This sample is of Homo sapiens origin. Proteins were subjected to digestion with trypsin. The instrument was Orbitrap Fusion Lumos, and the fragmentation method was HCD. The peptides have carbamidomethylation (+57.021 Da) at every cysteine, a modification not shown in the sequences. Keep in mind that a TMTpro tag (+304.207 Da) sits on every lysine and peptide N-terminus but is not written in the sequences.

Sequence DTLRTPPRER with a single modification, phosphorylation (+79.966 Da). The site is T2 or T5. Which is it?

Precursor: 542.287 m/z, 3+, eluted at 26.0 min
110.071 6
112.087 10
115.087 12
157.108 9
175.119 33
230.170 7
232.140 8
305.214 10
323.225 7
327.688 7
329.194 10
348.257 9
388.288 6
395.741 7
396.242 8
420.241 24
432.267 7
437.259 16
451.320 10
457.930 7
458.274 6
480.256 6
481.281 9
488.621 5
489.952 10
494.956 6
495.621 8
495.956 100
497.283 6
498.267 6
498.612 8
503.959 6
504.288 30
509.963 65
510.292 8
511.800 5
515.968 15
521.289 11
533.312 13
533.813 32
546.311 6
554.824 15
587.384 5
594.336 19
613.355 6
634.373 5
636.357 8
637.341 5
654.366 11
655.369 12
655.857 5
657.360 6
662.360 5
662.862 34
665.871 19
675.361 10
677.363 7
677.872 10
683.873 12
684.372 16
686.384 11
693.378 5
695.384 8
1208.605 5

So it is T5: DTLRT(ph)PPRER. Checked against b4²⁺ at 395.741, b2 at 521.289 and b3 at 634.373: T5 fits, no fit for T2.

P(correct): 99%
Peak identities: 112.087 is R-NH3 immonium; 157.108 is y1-H2O; 175.119 is y1; 305.214 is tag ion; 327.688 is y5²⁺; 395.741 is b4²⁺; 420.241 is b1; 437.259 is b5-H3PO4²⁺; 521.289 is b2; 634.373 is b3; 636.357 is y5-H2O; 637.341 is y5-NH3; 654.366 is y5